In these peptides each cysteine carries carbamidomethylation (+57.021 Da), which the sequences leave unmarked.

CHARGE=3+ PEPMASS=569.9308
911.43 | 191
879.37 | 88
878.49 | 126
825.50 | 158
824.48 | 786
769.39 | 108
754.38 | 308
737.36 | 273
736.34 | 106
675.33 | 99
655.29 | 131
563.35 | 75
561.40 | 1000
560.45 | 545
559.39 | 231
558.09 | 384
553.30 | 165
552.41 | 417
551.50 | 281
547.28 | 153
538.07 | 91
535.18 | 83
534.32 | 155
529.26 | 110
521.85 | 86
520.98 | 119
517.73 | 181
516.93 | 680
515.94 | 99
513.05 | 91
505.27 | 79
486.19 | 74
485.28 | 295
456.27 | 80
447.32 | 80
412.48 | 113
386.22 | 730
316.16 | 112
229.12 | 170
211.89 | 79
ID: GGGGGGGGGPSAAPPGGSNSPR
Confidence: fairly confident, 90%
Precursor error: -0.9 ppm; Backbone bonds with an ion: 6 of 21; Order not fixed by the main ion series: G8-A12, A13-P14, P15-G17, S18-N19, S20-R22
Annotated peaks: y8++ at 386.22 | y5 at 560.45 | y8-NH3 at 754.38 | b4 at 229.12 | y15++ at 655.29 | b12 at 769.39 | b19++ at 675.33 | y4-NH3 at 456.27

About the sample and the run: Proteins were cut into peptides with trypsin. For these spectra the fragmentation method was CID. Fragment tolerance: 0.5 m/z.